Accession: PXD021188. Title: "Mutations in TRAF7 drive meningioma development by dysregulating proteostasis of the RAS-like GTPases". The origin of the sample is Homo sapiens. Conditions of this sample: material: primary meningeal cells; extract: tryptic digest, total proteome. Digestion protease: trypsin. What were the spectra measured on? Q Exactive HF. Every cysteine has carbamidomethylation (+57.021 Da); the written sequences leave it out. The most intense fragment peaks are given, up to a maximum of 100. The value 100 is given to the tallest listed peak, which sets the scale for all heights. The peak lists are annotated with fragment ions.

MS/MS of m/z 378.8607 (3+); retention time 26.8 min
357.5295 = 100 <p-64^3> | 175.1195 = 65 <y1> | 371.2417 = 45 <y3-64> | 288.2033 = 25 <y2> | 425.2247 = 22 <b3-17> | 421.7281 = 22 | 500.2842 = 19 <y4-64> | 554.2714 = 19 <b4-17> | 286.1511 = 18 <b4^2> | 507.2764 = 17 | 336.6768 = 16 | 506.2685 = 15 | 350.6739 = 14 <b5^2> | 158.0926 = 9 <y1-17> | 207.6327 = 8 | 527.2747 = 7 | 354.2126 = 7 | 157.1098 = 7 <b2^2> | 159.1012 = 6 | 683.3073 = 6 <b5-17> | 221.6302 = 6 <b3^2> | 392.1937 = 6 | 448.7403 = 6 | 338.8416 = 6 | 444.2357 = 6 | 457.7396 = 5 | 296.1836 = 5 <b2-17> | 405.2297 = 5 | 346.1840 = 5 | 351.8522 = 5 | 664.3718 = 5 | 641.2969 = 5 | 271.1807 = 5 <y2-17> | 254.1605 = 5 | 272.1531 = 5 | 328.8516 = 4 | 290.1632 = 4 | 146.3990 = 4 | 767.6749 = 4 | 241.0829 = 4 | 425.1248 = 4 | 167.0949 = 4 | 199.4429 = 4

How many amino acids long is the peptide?
Length: 8 residues.

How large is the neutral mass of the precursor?
In daltons, 1133.560, from (m/z − 1.00728) × 3.

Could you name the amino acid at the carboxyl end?
R = arginine.

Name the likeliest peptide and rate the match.
RREEEM[Oxidation]IR
Assignment confidence: very strong, 99%

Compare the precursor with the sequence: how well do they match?
The error is -0.8 ppm relative to the theoretical m/z of 378.8610.